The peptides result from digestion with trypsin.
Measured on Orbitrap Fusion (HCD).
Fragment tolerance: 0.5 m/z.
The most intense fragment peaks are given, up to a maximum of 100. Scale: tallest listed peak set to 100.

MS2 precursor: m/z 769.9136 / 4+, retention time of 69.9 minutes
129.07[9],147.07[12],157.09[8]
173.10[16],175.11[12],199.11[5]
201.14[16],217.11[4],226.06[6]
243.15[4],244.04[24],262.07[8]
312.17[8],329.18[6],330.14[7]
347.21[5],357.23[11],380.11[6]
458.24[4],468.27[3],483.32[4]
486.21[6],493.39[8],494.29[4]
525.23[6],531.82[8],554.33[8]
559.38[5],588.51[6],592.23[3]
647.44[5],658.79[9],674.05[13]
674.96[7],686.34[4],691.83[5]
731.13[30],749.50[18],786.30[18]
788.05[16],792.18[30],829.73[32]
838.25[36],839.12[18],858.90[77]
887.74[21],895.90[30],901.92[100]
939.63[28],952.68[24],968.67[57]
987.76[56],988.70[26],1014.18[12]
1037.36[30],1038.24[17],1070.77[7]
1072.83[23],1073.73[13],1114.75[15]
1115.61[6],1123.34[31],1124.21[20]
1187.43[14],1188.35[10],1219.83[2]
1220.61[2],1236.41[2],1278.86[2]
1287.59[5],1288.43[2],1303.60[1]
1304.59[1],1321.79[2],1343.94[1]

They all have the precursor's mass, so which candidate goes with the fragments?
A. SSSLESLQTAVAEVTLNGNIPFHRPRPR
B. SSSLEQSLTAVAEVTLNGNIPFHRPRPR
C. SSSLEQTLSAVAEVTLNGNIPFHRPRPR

A, which is SSSLESLQTAVAEVTLNGNIPFHRPRPR. Matched ions (b and y): 28 for A, 26 for B and 24 for C.

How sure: 0.99
Ions assigned:
901.92 → y24+++
858.90 → y23+++
968.67 → y26+++ or b27+++
987.76 → y17++
838.25 → y14++
829.73 → y22+++
1123.34 → y20++
731.13 → y12++
792.18 → y21+++
1037.36 → y18++
244.04 → b3-H2O
1072.83 → y19++
887.74 → y15++
749.50 → y20+++
1187.43 → y21++
674.05 → y11++
147.07 → a2
175.11 → y1 or b2
357.23 → b4-H2O
658.79 → y17+++
262.07 → b3
157.09 → b2-H2O or y1-H2O
531.82 → y8++
486.21 → b5-H2O
588.51 → y9++
525.23 → y4
1287.59 → y23++
347.21 → a4
691.83 → y18+++
483.32 → y7++
686.34 → b7-H2O
592.23 → y15+++
1303.60 → b13
1304.59 → b13 isotope